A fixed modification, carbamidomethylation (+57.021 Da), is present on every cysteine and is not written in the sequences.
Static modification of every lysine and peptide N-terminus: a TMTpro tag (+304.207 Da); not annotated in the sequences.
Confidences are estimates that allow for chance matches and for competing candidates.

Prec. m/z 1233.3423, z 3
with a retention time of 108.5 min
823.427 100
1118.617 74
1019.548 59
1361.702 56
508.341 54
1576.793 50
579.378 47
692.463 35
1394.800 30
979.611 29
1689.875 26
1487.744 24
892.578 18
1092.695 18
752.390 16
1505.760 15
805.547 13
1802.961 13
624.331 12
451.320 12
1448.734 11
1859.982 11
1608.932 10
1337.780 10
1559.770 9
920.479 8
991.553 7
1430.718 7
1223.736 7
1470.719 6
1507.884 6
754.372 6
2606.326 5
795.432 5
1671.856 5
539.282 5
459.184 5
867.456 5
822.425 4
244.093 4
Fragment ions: 823.427 = b5 | 1118.617 = b8 | 1019.548 = b7 | 1361.702 = b10 | 508.341 = y2 | 1576.793 = b13 | 579.378 = y3 | 692.463 = y4 | 1394.800 = y11 | 979.611 = y7 | 1689.875 = b14 | 1487.744 = b12-H2O | 892.578 = y6 | 1092.695 = y8 | 752.390 = b4 | 1505.760 = b12 | 805.547 = y5 | 1802.961 = b15 | 624.331 = b3 | 451.320 = y1 | 1448.734 = b11 | 1859.982 = b16 | 1608.932 = y13 | 1337.780 = y10 | 1559.770 = b13-NH3 | 920.479 = b6 | 991.553 = a7 | 1430.718 = b11-H2O | 1223.736 = y9 | 1507.884 = y12 | 2606.326 = b23 | 795.432 = a5 | 1671.856 = b14-H2O | 539.282 = PVVNE internal | 244.093 = DQ internal
Leading candidate: GFDQAPVVNESGAILGMVTLGNMLSSLLAGK, 0.99
PTMs: only the fixed ones | Molecular formula: C151[13C]14H275N37[15N]4O49S2 | Monoisotopic mass: 3697.0080 Da | Share of listed intensity explained: 97% | Bond coverage: 26 of 30 | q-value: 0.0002 | Protein: Cystathionine beta-synthase (Cbs, P32232) | Protein positions: 438-468 | Species: Rattus norvegicus | Residues whose order the peaks leave open: G1-D3, N9-E10, M17-V18

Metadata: The origin of the sample is Rattus norvegicus. Experimental condition: material: hippocampus; time: aged (70 weeks old at start); tmt mix: ethanol gavage and water gavage rats; fraction: 6. The peptides come from proteins digested with trypsin. Tandem mass spectra were obtained on Q Exactive HF.